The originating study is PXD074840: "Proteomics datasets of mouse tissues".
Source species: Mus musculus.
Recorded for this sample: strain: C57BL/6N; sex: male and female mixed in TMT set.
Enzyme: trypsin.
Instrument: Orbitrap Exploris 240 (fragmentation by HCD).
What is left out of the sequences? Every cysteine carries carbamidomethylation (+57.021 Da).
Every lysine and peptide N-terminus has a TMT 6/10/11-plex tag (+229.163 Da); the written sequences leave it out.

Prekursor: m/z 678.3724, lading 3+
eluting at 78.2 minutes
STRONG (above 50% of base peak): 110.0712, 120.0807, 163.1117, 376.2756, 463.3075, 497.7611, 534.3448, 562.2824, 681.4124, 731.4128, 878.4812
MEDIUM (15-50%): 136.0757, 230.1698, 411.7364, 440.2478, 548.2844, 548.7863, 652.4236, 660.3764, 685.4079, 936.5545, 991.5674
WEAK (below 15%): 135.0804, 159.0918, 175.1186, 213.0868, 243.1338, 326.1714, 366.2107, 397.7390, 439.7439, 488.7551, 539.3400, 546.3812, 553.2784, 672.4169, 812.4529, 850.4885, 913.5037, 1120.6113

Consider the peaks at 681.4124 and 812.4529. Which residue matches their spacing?
With a residue mass of 131.0405, methionine (M) matches the gap of 131.0405.

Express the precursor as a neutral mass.
2032.095 Da, the result of (m/z minus 1.00728) times 3.

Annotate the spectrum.
376.2756 y(1) +K, 463.3075 y(2) +S, 534.3448 y(3) +A, 681.4124 y(4) +F, 812.4529 y(5) +M, 913.5037 y(6) +T, 660.3764 b(4), 731.4128 b(5) +A, 878.4812 b(6) +F, 991.5674 b(7) +I, 1120.6113 b(8) +E, 850.4885 a(6), 243.1338 int(IE), 120.0807 F immonium, 230.1698 whole tag

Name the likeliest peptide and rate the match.
* LTSEAFIETMFASK (very high)